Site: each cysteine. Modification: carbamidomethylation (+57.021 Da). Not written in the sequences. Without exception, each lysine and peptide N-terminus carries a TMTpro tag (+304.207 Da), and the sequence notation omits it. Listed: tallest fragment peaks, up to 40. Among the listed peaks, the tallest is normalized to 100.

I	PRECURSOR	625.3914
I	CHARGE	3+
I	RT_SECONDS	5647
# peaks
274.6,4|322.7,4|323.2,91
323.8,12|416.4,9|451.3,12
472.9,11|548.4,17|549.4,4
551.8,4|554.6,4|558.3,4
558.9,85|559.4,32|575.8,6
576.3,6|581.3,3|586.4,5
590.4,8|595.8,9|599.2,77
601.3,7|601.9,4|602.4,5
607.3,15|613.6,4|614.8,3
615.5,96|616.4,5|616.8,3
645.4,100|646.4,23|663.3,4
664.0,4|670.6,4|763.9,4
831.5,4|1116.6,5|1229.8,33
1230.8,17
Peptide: TALAGLLDGLPPK, probability 0.99
Modifications: only the fixed ones
Elemental formula: C74[13C]14H150N16[15N]4O23
Calculated monoisotopic mass: 1873.1534 Da
Precursor error: -0.5 ppm
Bond coverage: 8 of 12
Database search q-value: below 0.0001
From protein: Methyltransferase (KY5_2284c, A0A291Q6S1)
Residues: 19-31
Species: Streptomyces formicae
Precursor neutral mass: 1873.152 Da
Order not shown by the fragments: T1-L3, G5-L6, D8-G9
Fragment annotation: y1 +K (451.3) | y2 +P (548.4) | y2++ (274.6) | y3 +P (645.4) | y3++ (323.2) | y9++ (607.3) | b3 +TAL (590.4) | b6 +AGL (831.5) | b6++ (416.4) | b7++ +L (472.9) | b9 +DG (1116.6) | b9++ (558.9) | b10 +L (1229.8) | b10++ (615.5) | b11++ +P (664.0) | y2 iso1 (549.4) | y3 iso1 (646.4) | b10 iso1 (1230.8)

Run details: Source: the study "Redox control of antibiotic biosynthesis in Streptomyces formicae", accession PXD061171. The biological source of the sample is Streptomyces formicae. Recorded for this sample: material: whole-cell biomass; medium: SFM agar; time: 5 days growth. Protease used: trypsin. Fragment spectra were generated by CID and measured on Orbitrap Eclipse. Expect fragment mass errors of up to 0.5 m/z.